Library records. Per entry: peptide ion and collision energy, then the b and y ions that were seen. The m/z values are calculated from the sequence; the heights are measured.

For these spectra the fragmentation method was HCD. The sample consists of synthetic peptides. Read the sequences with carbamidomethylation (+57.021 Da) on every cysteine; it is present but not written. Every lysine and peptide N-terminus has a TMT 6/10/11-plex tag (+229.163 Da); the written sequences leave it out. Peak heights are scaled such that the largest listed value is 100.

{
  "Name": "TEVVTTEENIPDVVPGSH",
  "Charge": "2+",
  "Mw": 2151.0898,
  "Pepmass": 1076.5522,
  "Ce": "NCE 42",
  "x": [156.077, 243.109, 300.130, 331.218, 397.183, 460.260, 496.251, 559.329, 658.397, 759.445, 860.493, 989.535, 1118.578, 1232.621, 1345.705],
  "y": [100.0, 34.0, 25.0, 14.0, 78.0, 70.0, 4.0, 73.0, 56.0, 24.0, 11.0, 15.0, 15.0, 16.0, 2.0],
  "label": ["y1", "y2", "y3", "b1", "y4", "b2", "y5", "b3", "b4", "b5", "b6", "b7", "b8", "b9", "b10"]
}

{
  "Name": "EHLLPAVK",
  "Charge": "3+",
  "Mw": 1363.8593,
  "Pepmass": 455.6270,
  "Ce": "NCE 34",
  "x": [248.639, 305.182, 322.221, 359.213, 361.724, 376.276, 378.763, 410.250, 475.344, 496.272, 546.381, 609.356, 643.434, 722.440, 756.518],
  "y": [18.0, 29.0, 61.0, 11.0, 6.0, 37.0, 2.0, 2.0, 53.0, 100.0, 42.0, 62.0, 72.0, 24.0, 1.0],
  "label": ["b2++", "b3++", "y4++", "b1", "b4++", "y1", "y5++", "b5++", "y2", "b2", "y3", "b3", "y4", "b4", "y5"]
}

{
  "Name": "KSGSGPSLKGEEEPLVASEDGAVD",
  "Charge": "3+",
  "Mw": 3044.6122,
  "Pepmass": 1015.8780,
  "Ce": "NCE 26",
  "x": [233.113, 294.218, 304.150, 337.734, 361.172, 409.760, 438.271, 476.199, 530.314, 586.856, 587.428, 605.241, 674.460, 692.273, 763.310, 765.485, 793.995, 818.514, 858.517, 862.379, 923.038, 987.559, 1036.086, 1072.516, 1092.628, 1142.162, 1177.680, 1221.196, 1285.718, 1371.742, 1407.260],
  "y": [19.3, 1.8, 3.5, 1.8, 1.8, 1.8, 3.5, 24.6, 3.5, 3.5, 3.5, 15.8, 1.8, 17.5, 17.5, 19.3, 1.8, 3.5, 21.1, 3.5, 21.1, 94.7, 5.3, 8.8, 50.9, 100.0, 71.9, 17.5, 33.3, 5.3, 7.0],
  "label": ["y2", "b1++", "y3", "b2++", "y4", "b4++", "b5++", "y5", "b7++", "b8++", "b1", "y6", "b2", "y7", "y8", "b9++", "b10++", "b4", "b11++", "y9", "b12++", "b13++", "b14++", "y11", "b15++", "b16++", "b17++", "b18++", "b19++", "b21++", "b22++"]
}

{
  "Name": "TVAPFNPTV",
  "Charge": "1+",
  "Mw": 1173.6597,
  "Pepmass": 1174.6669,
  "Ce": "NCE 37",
  "x": [219.134, 316.187, 331.218, 430.286, 501.323, 598.376, 674.351, 745.445, 859.488],
  "y": [5.0, 14.0, 63.0, 92.0, 100.0, 9.0, 2.0, 12.0, 16.0],
  "label": ["y2", "y3", "b1", "b2", "b3", "b4", "y6", "b5", "b6"]
}

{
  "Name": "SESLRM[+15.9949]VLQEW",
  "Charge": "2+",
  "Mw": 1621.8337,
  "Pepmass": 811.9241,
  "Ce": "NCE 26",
  "x": [205.097, 317.202, 334.140, 401.735, 446.245, 462.198, 524.787, 533.277, 575.282, 581.329, 645.358, 646.361, 653.827, 709.879, 802.462, 1048.566, 1161.650, 1177.603, 1289.708, 1306.646],
  "y": [9.0, 6.0, 5.0, 2.0, 13.0, 7.0, 5.0, 3.0, 3.0, 8.0, 29.0, 2.0, 6.0, 100.0, 10.0, 3.0, 10.0, 7.0, 8.0, 3.0],
  "label": ["y1", "b1", "y2", "b5++", "b2", "y3", "b7++", "b3", "y4", "b8++", "b9++", "b4", "y10++", "b10++", "b5", "b7", "b8", "y9", "b9", "y10"]
}

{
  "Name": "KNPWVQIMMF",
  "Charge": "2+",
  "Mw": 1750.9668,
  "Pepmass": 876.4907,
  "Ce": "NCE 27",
  "x": [297.127, 428.167, 542.339, 587.428, 606.369, 662.911, 669.310, 701.471, 728.431, 793.951, 984.603, 1051.510, 1083.672, 1211.730, 1324.814, 1455.855],
  "y": [6.0, 3.0, 16.0, 3.0, 60.0, 97.0, 3.0, 6.0, 100.0, 50.0, 3.0, 1.0, 7.0, 4.0, 3.0, 2.0],
  "label": ["y2", "y3", "b5++", "b1", "b6++", "b7++", "y5", "b2", "b8++", "b9++", "b4", "y8", "b5", "b6", "b7", "b8"]
}

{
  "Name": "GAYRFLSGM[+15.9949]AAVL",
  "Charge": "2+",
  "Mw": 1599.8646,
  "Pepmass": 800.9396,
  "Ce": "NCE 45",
  "x": [132.102, 231.170, 287.192, 358.229, 469.276, 512.792, 520.280, 521.292, 540.797, 541.303, 614.821, 650.339, 677.393, 735.392, 824.462, 924.486, 937.546, 1024.578, 1080.587, 1081.599],
  "y": [21.8, 34.5, 40.0, 96.4, 18.2, 18.2, 10.9, 78.2, 10.9, 100.0, 27.3, 7.3, 10.9, 1.8, 7.3, 3.6, 3.6, 7.3, 3.6, 20.0],
  "label": ["y1", "y2", "b1", "b2", "b6++", "b7++", "y5", "b3", "y10++", "b8++", "b9++", "b10++", "b4", "b12++", "b5", "y9", "b6", "b7", "y10", "b8"]
}

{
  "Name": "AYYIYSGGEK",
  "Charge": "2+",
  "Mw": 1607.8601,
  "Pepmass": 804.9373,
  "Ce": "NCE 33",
  "x": [301.207, 376.276, 464.271, 505.318, 562.340, 619.361, 627.334, 706.393, 740.418, 869.457, 903.481, 982.541, 990.513, 1047.535, 1104.556, 1145.604, 1233.599, 1308.667],
  "y": [93.0, 55.0, 91.0, 10.0, 15.0, 39.0, 100.0, 61.0, 64.0, 71.0, 27.0, 29.0, 11.0, 4.0, 4.0, 21.0, 8.0, 17.0],
  "label": ["b1", "y1", "b2", "y2", "y3", "y4", "b3", "y5", "b4", "y6", "b5", "y7", "b6", "b7", "b8", "y8", "b9", "y9"]
}

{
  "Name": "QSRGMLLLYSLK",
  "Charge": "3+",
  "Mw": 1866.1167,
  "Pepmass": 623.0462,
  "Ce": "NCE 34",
  "x": [301.185, 370.231, 376.276, 395.216, 451.758, 489.360, 508.300, 564.842, 576.392, 601.362, 646.373, 689.889, 739.455, 746.431, 755.455, 852.539, 902.508, 965.623, 1015.592, 1128.676],
  "y": [9.0, 7.0, 71.0, 5.0, 23.0, 44.0, 73.0, 100.0, 94.0, 10.0, 67.0, 33.0, 80.0, 11.0, 10.0, 28.0, 6.0, 8.0, 11.0, 12.0],
  "label": ["b3++", "y4++", "y1", "b5++", "b6++", "y2", "b7++", "b8++", "y3", "b3", "b9++", "b10++", "y4", "b11++", "y11++", "y5", "b6", "y6", "b7", "b8"]
}

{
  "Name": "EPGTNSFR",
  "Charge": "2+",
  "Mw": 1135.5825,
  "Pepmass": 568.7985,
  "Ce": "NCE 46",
  "x": [175.119, 322.187, 359.213, 409.219, 456.266, 513.287, 523.262, 614.335, 624.310, 681.331, 728.378, 778.384, 815.410],
  "y": [88.0, 15.0, 100.0, 28.0, 7.0, 29.0, 7.0, 22.0, 5.0, 12.0, 22.0, 84.0, 6.0],
  "label": ["y1", "y2", "b1", "y3", "b2", "b3", "y4", "b4", "y5", "y6", "b5", "y7", "b6"]
}

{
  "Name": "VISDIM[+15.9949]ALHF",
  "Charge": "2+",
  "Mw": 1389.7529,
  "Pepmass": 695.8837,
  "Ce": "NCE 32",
  "x": [303.145, 329.239, 416.229, 442.323, 487.266, 529.355, 613.344, 634.302, 644.382, 747.386, 757.466, 904.501, 949.445, 975.538, 1062.529, 1088.622],
  "y": [100.0, 13.0, 8.0, 9.0, 5.0, 4.0, 18.0, 2.0, 55.0, 5.0, 46.0, 25.0, 1.0, 52.0, 2.0, 51.0],
  "label": ["y2", "b1", "y3", "b2", "y4", "b3", "b9++", "y5", "b4", "y6", "b5", "b6", "y8", "b7", "y9", "b8"]
}

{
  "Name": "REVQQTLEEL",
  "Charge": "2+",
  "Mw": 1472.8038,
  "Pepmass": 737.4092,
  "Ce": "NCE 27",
  "x": [132.102, 261.145, 386.271, 390.187, 435.753, 486.277, 503.271, 515.314, 542.819, 604.319, 607.341, 614.382, 671.862, 732.377, 742.441, 870.500, 971.547, 1084.631, 1213.674],
  "y": [4.0, 3.0, 2.0, 3.0, 4.0, 12.0, 1.0, 2.0, 20.0, 1.0, 65.0, 4.0, 100.0, 2.0, 4.0, 4.0, 3.0, 6.0, 5.0],
  "label": ["y1", "y2", "b1", "y3", "b5++", "b6++", "y4", "b2", "b7++", "y5", "b8++", "b3", "b9++", "y6", "b4", "b5", "b6", "b7", "b8"]
}